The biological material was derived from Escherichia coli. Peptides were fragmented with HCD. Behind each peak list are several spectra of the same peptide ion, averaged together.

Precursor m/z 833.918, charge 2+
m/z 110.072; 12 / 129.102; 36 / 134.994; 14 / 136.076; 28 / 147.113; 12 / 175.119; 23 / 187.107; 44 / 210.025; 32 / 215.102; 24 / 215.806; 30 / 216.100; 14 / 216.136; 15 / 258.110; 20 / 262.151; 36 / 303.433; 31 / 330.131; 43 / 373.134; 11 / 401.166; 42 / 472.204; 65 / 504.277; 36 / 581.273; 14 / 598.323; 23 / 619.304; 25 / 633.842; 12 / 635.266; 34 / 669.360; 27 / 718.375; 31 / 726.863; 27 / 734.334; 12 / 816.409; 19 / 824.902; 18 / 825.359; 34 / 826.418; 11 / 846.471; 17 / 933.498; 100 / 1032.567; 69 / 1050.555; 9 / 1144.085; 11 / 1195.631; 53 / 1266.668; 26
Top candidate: DVDAAYVSKVDLESR (very strong)
Mods: none
Assignments: 933.498 = y8; 1032.567 = y9; 472.204 = b5; 1195.631 = y10; 187.107 = a2; 330.131 = b3; 401.166 = b4; 262.151 = y2; 504.277 = y4; 635.266 = b6; 718.375 = y6; 136.076 = immonium Y; 726.863 = y13++; 669.360 = y12++; 1266.668 = y11; 619.304 = y5; 215.102 = b2; 175.119 = y1; 598.323 = y10++; 258.110 = internal DAA; 846.471 = y7; 216.136 = internal SK; 633.842 = y11++; 734.334 = b7